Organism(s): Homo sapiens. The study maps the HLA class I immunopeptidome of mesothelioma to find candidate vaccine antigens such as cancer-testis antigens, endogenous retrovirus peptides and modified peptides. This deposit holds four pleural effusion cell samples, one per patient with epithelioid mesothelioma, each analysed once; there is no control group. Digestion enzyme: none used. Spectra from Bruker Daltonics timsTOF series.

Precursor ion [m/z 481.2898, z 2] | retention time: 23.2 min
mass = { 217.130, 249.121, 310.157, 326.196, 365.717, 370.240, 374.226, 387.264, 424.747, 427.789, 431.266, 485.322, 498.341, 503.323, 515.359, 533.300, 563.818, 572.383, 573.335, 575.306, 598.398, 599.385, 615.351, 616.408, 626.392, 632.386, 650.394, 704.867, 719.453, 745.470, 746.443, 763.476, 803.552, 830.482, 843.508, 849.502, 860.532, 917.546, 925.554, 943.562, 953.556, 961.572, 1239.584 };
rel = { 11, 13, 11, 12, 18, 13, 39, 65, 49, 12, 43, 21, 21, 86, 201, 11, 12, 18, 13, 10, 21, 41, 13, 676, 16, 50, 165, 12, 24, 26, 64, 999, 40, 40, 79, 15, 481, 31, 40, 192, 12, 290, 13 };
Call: TPFTKVRL (very high, 99%)
PTMs: none; Calculated monoisotopic mass: 960.5757 Da; Error: -11.0 ppm; Matched intensity: 77%; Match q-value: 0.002; From protein: Macrophage scavenger receptor types I and II (MSR1, P21757); Measured neutral mass: 960.565 Da; Order taken from the database: V6-R7
Fragment annotation: y6 (763.476) | y5 (616.408) | y7 (860.532) | prec (961.572) | y4 (515.359) | y7-NH3 (843.508) | y3 (387.264) | y6-NH3 (746.443) | y5-NH3 (599.385) | b7 (830.482) | y6-H2O (745.470) | y4-NH3 (498.341) | y5-H2O (598.398) | int(TKVR) (485.322) | int(PFTKV) (573.335) | y3-NH3 (370.240) | int(FT) (249.121) | b5 (575.306)